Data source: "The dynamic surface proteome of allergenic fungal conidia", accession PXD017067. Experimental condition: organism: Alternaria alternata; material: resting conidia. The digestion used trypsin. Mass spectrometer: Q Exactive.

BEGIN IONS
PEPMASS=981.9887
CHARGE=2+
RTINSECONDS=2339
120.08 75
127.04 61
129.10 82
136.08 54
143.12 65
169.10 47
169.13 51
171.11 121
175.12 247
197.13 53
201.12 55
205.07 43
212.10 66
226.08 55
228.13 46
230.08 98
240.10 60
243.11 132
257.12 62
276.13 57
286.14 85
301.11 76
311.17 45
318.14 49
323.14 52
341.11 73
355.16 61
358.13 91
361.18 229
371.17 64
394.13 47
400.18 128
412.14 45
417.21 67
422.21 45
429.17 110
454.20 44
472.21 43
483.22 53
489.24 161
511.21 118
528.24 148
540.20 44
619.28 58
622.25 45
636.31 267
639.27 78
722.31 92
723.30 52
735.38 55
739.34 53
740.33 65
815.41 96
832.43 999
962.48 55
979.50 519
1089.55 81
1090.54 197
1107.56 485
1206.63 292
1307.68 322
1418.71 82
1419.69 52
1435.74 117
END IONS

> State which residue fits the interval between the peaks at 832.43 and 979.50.
That is a gap of 147.07, so it matches phenylalanine (F) (residue mass 147.07).

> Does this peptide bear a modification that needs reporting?
No, there is none to report.

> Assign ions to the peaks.
120.08 = F immonium; 143.12 = a2; 169.13 = int. PV-CO; 171.11 = b2; 175.12 = y1; 197.13 = int. PV; 201.12 = int. TV; 228.13 = int. VQ; 230.08 = int. DN; 243.11 = int. NQ; 257.12 = int. QQ; 276.13 = int. QF; 286.14 = b3; 301.11 = int. ADN; 358.13 = int. DNQ; 361.18 = y3; 371.17 = int. NQQ; 400.18 = b4; 429.17 = int. ADNQ; 472.21 = y4-NH3; 489.24 = y4; 511.21 = b5-NH3; 528.24 = b5; 619.28 = y5-NH3; 636.31 = y5; 639.27 = b6-NH3; 735.38 = y6; 739.34 = b7-H2O; 740.33 = b7-NH3; 815.41 = y7-NH3; 832.43 = y7; 962.48 = y8-NH3; 979.50 = y8; 1089.55 = y9-H2O; 1090.54 = y9-NH3; 1107.56 = y9; 1206.63 = y10; 1307.68 = y11; 1418.71 = y12-NH3; 1435.74 = y12

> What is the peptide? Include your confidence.
VADNQQTVQFPVFQGER
Conf.: very strong

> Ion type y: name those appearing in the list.
y1, y3, y4, y5, y6, y7, y8, y9, y10, y11 and y12.

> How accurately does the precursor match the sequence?
With a calculated m/z of 981.9870, the error comes to +1.7 ppm.